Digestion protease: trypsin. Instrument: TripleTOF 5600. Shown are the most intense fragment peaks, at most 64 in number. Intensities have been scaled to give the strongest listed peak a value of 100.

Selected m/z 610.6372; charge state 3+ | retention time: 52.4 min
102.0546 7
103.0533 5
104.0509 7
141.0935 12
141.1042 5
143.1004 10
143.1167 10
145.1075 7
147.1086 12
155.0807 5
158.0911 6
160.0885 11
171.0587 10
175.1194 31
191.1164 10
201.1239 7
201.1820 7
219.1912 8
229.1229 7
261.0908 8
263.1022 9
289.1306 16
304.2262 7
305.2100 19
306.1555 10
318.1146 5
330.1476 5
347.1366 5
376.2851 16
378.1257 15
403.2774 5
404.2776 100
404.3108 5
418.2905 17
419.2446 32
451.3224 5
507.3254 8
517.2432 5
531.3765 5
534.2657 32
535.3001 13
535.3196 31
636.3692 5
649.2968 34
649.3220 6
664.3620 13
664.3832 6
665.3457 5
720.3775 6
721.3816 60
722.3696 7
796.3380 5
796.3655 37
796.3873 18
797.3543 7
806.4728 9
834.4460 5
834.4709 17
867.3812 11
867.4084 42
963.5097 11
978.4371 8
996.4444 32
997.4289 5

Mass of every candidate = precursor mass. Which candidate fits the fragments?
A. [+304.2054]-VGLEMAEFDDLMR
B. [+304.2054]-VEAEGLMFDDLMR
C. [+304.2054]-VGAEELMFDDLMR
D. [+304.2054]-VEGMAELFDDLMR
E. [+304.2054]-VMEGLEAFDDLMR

Select E ([+304.2054]-VMEGLEAFDDLMR).

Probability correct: 99%
Explained peaks: 404.2776 b1 | 721.3816 b4 | 867.4084 y7 | 796.3655 y6 | 649.2968 y5 | 534.2657 y4 | 419.2446 y3 | 996.4444 y8 | 175.1194 y1 | 535.3196 b2 | 305.2100 whole tag | 834.4709 b5 | 289.1306 y2-NH3 | 376.2851 a1 | 378.1257 FDD internal | 664.3620 b3 | 963.5097 b6 | 306.1555 y2 | 806.4728 a5 | 263.1022 FD internal | 978.4371 y8-H2O | 507.3254 a2 | 261.0908 ME internal | 104.0509 M immonium | 102.0546 E immonium | 158.0911 y1-NH3 | 636.3692 a3 | 517.2432 y4-NH3